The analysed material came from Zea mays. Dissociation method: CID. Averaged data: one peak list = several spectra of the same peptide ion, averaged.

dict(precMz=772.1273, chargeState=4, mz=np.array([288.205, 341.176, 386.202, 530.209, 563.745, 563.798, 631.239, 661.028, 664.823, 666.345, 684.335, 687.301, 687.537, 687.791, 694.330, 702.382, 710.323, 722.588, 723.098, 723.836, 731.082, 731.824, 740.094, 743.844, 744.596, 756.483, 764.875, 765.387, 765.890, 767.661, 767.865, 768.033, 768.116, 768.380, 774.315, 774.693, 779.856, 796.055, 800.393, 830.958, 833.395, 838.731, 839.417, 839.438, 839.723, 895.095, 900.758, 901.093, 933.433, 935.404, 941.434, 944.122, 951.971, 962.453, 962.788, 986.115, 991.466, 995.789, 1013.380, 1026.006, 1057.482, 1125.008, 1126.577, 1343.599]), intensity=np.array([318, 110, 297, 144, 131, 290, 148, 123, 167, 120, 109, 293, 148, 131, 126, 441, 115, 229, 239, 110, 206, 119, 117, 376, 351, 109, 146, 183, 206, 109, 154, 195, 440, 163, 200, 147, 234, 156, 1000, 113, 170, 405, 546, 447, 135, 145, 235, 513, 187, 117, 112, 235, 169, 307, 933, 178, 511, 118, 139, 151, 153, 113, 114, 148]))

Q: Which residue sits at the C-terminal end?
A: Arginine (R)

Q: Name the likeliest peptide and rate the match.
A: LSGGAWDPHNHNSIASISDSSLHLWDLR, probability 99%

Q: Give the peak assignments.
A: {"y14^2": 800.393, "y26^3 isotope": 962.788, "y23^3 isotope": 901.093, "y27^3": 991.466, "y6": 839.438, "y5": 702.382, "prec-NH3^4 isotope": 768.116, "y22^3": 838.731, "b14^2": 743.844, "y2": 288.205, "y26^3": 962.453, "b5": 386.202, "b7": 687.301, "y9^2": 563.798, "y23^3": 900.758, "y13^2 2nd isotope": 765.890, "y20^3": 768.033, "b26^3": 933.433, "y13^2 isotope": 765.387, "y11^2": 664.823, "prec-NH3^4 2nd isotope": 768.380, "prec-NH3^4": 767.865, "y18^2": 1026.006, "y13^2": 764.875, "b25^3": 895.095, "y9": 1126.577, "y18^3": 684.335}

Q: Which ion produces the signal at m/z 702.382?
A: m/z 702.382 represents y5, namely the last 5 residues (LWDLR), charge 1+.

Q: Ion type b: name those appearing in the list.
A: b5, b7, b14, b25 and b26.

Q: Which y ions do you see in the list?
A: y2, y5, y6, y9, y11, y13, y14, y18, y20, y22, y23, y26 and y27.

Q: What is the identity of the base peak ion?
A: m/z: 800.393 | Ion: y14^2 | Description: the last 14 residues (ASISDSSLHLWDLR), charge 2+